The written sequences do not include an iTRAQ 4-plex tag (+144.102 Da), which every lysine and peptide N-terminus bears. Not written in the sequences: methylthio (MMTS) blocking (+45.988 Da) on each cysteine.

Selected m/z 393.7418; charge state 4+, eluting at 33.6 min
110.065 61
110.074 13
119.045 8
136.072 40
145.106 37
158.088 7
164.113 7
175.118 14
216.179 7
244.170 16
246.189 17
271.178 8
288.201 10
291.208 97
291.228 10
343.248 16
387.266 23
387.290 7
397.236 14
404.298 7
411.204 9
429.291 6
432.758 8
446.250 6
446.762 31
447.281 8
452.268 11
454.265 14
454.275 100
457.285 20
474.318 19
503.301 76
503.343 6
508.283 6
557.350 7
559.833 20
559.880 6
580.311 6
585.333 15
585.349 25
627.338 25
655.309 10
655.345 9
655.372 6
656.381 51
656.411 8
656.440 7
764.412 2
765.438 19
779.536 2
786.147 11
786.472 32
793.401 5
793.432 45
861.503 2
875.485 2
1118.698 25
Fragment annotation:
y2 +YK 454.275
b2 +VV 343.248
b3 +N 457.285
b4 +Q 585.349
b5 +A 656.381
b6 +H 793.432
b7^2 +V 446.762
b8^2 +L 503.301
b9 +I 1118.698
b9^2 559.833
b7-NH3 875.485
a1 216.179
a3 429.291
a4 557.350
prec^2 786.472
H immonium 110.074
Interpretation: VVNQAHVLIYK (99%)
Chemical formula: C68[13C]6H122N18[15N]2O17; Calculated monoisotopic mass: 1570.9439 Da; Matched intensity: 44%; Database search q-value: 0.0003; Neutral mass: 1570.938 Da; Order not shown by the fragments: V1-V2, Y10-K11

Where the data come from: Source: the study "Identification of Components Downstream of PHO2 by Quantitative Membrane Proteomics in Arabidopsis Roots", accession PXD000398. The sample is from Arabidopsis thaliana. Sample conditions: material: root; fraction: SCX fraction 48. Cleavage enzyme: trypsin. MS instrument: TripleTOF 5600.